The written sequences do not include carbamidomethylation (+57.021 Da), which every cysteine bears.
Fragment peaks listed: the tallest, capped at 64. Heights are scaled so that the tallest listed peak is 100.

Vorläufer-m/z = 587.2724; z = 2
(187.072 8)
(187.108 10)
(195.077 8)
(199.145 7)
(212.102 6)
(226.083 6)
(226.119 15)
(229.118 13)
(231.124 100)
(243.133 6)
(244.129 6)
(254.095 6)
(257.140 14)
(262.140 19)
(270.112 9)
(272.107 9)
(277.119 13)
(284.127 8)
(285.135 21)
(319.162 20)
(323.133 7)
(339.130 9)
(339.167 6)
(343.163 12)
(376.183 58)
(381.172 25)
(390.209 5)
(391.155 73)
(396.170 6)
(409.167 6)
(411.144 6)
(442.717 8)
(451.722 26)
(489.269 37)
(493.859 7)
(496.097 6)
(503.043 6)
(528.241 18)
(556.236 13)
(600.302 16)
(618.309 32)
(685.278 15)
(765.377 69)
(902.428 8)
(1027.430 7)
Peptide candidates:
#1 [Gln->pyro-Glu]-QRCQEGGDIK: 0.75
#2 [Gln->pyro-Glu]-QRCQEGGIDK: 0.10
These differ by one swap of neighbours.
Assignments under the best match:
ion	m/z
y5	489.27
y6 +E	618.31
b4	556.24
b5 +E	685.28
b9	1027.43
y6-H2O	600.30
b3-NH3	411.14
b7-H2O(2+)	391.16
a4	528.24
internal-GGDI	343.16

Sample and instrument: Digestion was done with trypsin. Recorded with HCD fragmentation (instrument: Q Exactive).